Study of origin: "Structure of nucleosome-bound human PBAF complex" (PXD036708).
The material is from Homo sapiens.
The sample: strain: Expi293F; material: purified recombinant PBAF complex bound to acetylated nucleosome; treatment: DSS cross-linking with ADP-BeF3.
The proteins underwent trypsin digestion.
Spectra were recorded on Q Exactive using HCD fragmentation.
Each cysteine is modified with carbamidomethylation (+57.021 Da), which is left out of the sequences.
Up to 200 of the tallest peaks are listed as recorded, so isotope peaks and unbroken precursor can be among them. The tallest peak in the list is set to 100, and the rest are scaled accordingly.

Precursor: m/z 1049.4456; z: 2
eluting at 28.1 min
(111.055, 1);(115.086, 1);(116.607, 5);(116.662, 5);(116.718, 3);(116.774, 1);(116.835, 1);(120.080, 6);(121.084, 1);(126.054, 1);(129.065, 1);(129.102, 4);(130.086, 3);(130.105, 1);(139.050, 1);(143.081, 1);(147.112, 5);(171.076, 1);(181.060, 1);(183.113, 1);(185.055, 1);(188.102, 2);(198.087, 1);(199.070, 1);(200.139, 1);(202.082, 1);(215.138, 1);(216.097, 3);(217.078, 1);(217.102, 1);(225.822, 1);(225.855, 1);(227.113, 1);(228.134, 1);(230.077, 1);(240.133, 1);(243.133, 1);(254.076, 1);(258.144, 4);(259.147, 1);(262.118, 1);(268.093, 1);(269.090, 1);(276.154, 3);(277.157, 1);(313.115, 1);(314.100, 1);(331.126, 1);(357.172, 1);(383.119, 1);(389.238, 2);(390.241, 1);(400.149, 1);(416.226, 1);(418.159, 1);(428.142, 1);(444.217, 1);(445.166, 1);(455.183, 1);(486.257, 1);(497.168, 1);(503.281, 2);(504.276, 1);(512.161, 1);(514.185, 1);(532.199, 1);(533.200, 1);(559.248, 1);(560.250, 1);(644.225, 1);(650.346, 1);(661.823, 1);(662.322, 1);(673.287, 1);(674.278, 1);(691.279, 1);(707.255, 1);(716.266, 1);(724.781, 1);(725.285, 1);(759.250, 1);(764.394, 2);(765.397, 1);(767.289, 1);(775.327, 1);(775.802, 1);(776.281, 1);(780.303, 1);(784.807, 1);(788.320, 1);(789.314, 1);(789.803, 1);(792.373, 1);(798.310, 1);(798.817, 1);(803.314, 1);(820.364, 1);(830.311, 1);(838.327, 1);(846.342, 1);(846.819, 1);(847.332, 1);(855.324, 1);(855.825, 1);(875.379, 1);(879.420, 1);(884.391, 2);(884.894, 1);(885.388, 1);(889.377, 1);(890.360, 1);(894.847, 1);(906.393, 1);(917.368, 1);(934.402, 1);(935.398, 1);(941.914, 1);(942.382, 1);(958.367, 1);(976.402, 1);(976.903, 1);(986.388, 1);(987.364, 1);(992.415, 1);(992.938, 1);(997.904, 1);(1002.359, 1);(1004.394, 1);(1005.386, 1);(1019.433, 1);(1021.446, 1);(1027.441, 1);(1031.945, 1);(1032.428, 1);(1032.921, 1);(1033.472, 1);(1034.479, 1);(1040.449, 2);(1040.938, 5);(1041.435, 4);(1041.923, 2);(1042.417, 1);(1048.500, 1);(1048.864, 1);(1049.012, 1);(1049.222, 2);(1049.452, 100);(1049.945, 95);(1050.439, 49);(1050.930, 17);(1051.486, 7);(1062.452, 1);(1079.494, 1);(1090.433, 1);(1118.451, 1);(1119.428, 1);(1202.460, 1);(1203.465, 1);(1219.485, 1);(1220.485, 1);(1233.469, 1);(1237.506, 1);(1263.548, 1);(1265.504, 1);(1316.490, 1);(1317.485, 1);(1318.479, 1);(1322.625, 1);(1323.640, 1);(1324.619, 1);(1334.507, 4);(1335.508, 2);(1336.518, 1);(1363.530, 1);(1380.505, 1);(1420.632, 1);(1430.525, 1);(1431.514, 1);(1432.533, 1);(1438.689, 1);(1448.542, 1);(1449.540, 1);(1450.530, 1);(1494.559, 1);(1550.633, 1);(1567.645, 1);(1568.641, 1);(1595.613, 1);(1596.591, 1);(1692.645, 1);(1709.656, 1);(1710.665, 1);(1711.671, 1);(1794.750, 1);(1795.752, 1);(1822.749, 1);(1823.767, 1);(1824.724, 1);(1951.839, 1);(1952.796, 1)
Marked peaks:
y1 147.112
y2 276.154
y3 389.238
y4 503.281
y5 650.346
y6 764.394
y7 879.420
y9 1079.494
y11 1322.625
y11++ 661.823
y15++ 884.391
y16++ 941.914
y17++ 992.415
b2 216.097
b3 331.126
b4 445.166
b5 532.199
b7 776.281
b10 1090.433
b11 1219.485
b12 1334.507
b13 1448.542
b13++ 724.781
b14 1595.613
b14++ 798.310
b15 1709.656
b15++ 855.324
b16 1822.749
b17++ 976.402
y1-H2O 129.102
y1-NH3 130.086
y2-H2O 258.144
y4-NH3 486.257
y9-NH3 1062.452
y12-NH3 1420.632
y13-NH3++ 775.327
y15-H2O++ 875.379
b2-H2O 198.087
b2-NH3 199.070
b3-H2O 313.115
b3-NH3 314.100
b4-NH3 428.142
b5-H2O 514.185
b6-NH3 644.225
b7-NH3 759.250
b9-NH3 1002.359
b11-NH3 1202.460
b12-H2O 1316.490
b12-NH3 1317.485
b13-H2O 1430.525
b13-NH3 1431.514
b13-NH3++ 716.266
b14-NH3++ 789.803
b15-NH3 1692.645
b15-H2O++ 846.342
b15-NH3++ 846.819
a2 188.102
a16 1794.750
prec-H2O++ 1040.449
prec-NH3++ 1040.938
prec++ 1049.452
internal-NL-CO 200.139
internal-NS 202.082
internal-LE-CO 215.138
internal-NL 228.134
internal-DN 230.077
internal-LE 243.133
internal-NF 262.118
internal-SRAE 444.217
Imm-F 120.080
Imm-F isotope 121.084
y1-H2O isotope 130.105
b2 isotope 217.102
y2-H2O isotope 259.147
y2 isotope 277.157
y3 isotope 390.241
b5 isotope 533.200
y11++ isotope 662.322
b13++ isotope 725.285
y6 isotope 765.397
b14++ isotope 798.817
b15++ isotope 855.825
y15++ isotope 884.894
y15++ 2nd isotope 885.388
b17++ isotope 976.903
prec-NH3++ isotope 1041.435
prec++ isotope 1049.945
prec++ 2nd isotope 1050.439
b11-NH3 isotope 1203.465
b11 isotope 1220.485
b12-NH3 isotope 1318.479
y11 isotope 1323.640
b12 isotope 1335.508
b12 2nd isotope 1336.518
b13 isotope 1449.540
b15 isotope 1710.665
b15 2nd isotope 1711.671
a16 isotope 1795.752
b16 isotope 1823.767
What it could be: {"NTDNSEDSRAEDNFNLEK": "99%"}
Formula: C83H128N26O38
Calculated mass: 2096.8883 Da
Explained intensity: 80%
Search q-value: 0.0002
Species: Homo sapiens
Order taken from the database: E6-D7, S8-R9